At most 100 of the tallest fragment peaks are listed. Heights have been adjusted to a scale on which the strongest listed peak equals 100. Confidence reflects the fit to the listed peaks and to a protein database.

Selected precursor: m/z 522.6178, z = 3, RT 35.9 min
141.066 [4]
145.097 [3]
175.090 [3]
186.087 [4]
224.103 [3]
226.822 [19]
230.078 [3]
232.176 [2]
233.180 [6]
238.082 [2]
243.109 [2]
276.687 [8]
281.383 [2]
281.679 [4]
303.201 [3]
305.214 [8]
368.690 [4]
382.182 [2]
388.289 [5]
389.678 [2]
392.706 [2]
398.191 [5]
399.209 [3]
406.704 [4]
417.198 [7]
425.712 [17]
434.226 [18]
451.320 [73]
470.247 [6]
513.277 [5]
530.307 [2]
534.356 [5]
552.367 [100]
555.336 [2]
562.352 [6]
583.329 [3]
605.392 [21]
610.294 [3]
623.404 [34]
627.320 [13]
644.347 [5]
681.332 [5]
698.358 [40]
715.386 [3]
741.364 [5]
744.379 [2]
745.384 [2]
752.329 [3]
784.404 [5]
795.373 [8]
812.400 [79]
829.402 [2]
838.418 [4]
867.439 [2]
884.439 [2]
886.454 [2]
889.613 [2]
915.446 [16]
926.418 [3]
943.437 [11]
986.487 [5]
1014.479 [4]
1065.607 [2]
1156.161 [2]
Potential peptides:
#1 ANQRLDNMATK(+304.21) (99%)
Modifications: a TMTpro tag on K11 | Formula: C58[13C]7H113N19[15N]2O21S | Error: -0.0 ppm | Order not fixed by the main ion series: A1-N2, Q3-R4
Assigned peaks: 451.320: y1, 552.367: y2, 276.687: y2²⁺, 623.404: y3, 186.087: b2, 470.247: b4, 583.329: b5, 698.358: b6, 812.400: b7, 406.704: b7²⁺, 943.437: b8, 1014.479: b9, 534.356: y2-H2O, 605.392: y3-H2O, 303.201: y3-H2O²⁺, 681.332: b6-NH3, 795.373: b7-NH3, 398.191: b7-NH3²⁺, 926.418: b8-NH3, 555.336: a5, 784.404: a7, 915.446: a8, 986.487: a9, 230.078: DN internal, 243.109: NQ internal, 399.209: NQR internal, 513.277: QRLD internal, 305.214: cleaved tag

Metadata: Proteolysis: trypsin. The instrument used was Orbitrap Fusion Lumos.